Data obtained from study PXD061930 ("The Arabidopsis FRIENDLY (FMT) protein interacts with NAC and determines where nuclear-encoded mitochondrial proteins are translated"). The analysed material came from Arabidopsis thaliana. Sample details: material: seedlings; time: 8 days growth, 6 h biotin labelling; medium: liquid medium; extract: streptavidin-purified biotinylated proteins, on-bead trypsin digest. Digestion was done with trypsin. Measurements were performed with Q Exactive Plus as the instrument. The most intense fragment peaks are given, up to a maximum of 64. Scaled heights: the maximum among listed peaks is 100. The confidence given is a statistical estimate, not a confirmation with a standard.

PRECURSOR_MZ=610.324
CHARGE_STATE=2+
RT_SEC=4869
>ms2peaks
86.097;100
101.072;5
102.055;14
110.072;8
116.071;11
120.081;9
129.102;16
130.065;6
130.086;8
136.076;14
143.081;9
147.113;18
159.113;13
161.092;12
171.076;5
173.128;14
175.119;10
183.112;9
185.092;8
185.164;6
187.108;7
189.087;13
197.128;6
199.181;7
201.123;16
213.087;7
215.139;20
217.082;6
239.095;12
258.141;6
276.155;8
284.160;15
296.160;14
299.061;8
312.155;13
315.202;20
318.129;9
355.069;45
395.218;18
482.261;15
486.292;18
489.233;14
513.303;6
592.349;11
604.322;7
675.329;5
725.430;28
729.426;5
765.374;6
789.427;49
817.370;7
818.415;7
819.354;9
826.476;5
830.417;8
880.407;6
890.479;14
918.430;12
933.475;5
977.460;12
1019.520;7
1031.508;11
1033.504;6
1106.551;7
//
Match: LSETPSLM[Oxidation]GLR (confident, 99%)
Mods: oxidation on M8; Molecular formula: C51H90N14O18S; Monoisotopic mass: 1218.6278 Da; Bond coverage: 5 of 10; Source protein: Protein SOSEKI 3 (SOK3, Q8GYT8); Measured neutral mass: 1218.633 Da; Residues the ladder does not order: P5-L10
Fragment ions: Imm-L/I = 86.10, Imm-E = 102.06, a2 = 173.13, y1 = 175.12, b2-H2O = 183.11, b2 = 201.12, b3-H2O = 312.16, internal SET = 318.13, y7^2 = 395.22, y7-CH4SO = 725.43, y7 = 789.43, y8-CH4SO = 826.48, y8 = 890.48, y9 = 1019.52, y10 = 1106.55